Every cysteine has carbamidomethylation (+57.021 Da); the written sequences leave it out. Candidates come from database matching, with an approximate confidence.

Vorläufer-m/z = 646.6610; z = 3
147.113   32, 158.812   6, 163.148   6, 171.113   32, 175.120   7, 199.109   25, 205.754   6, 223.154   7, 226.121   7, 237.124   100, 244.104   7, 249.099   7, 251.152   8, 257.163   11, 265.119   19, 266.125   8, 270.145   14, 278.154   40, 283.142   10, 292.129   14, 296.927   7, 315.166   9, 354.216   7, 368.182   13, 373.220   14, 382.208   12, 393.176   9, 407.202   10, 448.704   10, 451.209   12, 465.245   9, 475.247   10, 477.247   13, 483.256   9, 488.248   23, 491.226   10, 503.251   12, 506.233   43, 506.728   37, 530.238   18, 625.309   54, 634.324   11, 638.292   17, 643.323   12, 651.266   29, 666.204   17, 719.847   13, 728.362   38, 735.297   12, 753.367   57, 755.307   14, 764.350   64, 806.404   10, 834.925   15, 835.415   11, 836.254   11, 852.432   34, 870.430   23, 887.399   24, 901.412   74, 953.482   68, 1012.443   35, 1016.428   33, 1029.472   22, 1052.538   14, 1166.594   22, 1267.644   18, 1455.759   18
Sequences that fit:
1) TPAGGVSTTNVTVQHS[Formyl]PTR (90%)
PTMs: formylation on S16
Error: +0.5 ppm
Share of listed intensity explained: 41%
Cleavages seen: 14 of 18
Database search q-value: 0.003
Stretches of unproven order: T1-P2, G5-V6, S7-T8, P17-T18
Peak identities: 171.113: a2 | 175.120: y1 | 199.109: b2 | 226.121: int(PAG) | 270.145: b3 | 283.142: int(PAGG) | 315.166: int(TNV) | 368.182: y6-H2O(2+) | 373.220: y3 | 382.208: int(PAGGV) | 465.245: b6-H2O | 477.247: y8(2+) | 483.256: b6 | 488.248: y4 | 625.309: y5 | 634.324: y11(2+) | 719.847: y13-NH3(2+) | 728.362: y13(2+) | 753.367: y6 | 806.404: y15(2+) | 834.925: y16(2+) | 835.415: y7-NH3 | 852.432: y7 | 870.430: y17(2+) | 953.482: y8 | 1052.538: y9 | 1166.594: y10 | 1267.644: y11

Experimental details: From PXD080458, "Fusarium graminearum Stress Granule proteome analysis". The sample comes from Fusarium graminearum. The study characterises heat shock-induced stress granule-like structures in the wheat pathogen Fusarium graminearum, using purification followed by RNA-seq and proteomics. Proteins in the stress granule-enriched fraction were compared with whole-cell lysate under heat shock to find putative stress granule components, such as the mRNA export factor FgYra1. Sample details: extract: stress granule-enriched fraction. Enzymatic digestion was performed using trypsin. Source instrument: Q Exactive.